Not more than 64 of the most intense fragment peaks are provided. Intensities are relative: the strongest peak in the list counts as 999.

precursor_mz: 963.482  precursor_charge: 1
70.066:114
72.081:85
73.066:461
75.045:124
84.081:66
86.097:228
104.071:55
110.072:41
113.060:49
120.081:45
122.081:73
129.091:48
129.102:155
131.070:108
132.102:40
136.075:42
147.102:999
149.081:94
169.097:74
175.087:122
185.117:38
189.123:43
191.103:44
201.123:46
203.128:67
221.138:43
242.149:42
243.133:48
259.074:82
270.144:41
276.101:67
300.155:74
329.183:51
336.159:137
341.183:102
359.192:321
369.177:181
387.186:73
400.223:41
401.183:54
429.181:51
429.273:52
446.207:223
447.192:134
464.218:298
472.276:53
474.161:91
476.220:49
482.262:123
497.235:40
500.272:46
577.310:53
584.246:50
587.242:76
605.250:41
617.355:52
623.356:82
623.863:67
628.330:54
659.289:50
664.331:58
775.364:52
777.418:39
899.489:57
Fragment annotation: {"y1 +I": 132.102, "y2 +G": 189.123, "y3 +M[Oxidation]": 336.159, "y4 +Q": 464.218, "y6 +SI": 664.331, "y7 +I": 777.418, "b3 +GEI": 300.155, "b4 +S": 387.186, "b5 +I": 500.272, "b6 +Q": 628.330, "b7 +M[Oxidation]": 775.364, "y4-H2O": 446.207, "y4-NH3": 447.192, "b4-H2O": 369.177, "b5-H2O": 482.262, "a4": 359.192, "a5": 472.276, "parent-CH4SO": 899.489, "internal-SIQ": 329.183, "internal-SIQM[Oxidation]": 476.220, "imm L/I": 86.097}
Putative peptide: GEISIQM[Oxidation]GI
Confidence: confident, 99%
Lower-ranked matches: -
Modifications: oxidation on M7; Formula: C40H70N10O15S; Intensity explained: 36%; Backbone bonds with an ion: 7 of 8; Protein: Transportin-1 (TNPO1, Q92973); Species: Homo sapiens; Residues whose order the peaks leave open: G1-E2

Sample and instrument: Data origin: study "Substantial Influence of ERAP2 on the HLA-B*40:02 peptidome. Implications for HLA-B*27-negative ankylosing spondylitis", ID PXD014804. Species sampled: Homo sapiens. Conditions of this sample: strain: HMy2.C1R transfected with HLA-B*40:02; material: B lymphoblastoid cells; extract: HLA class I-bound peptides (W6/32 immunoaffinity, acid elution). There was no protease digestion in this experiment. Note that the data were acquired on Q Exactive with HCD fragmentation.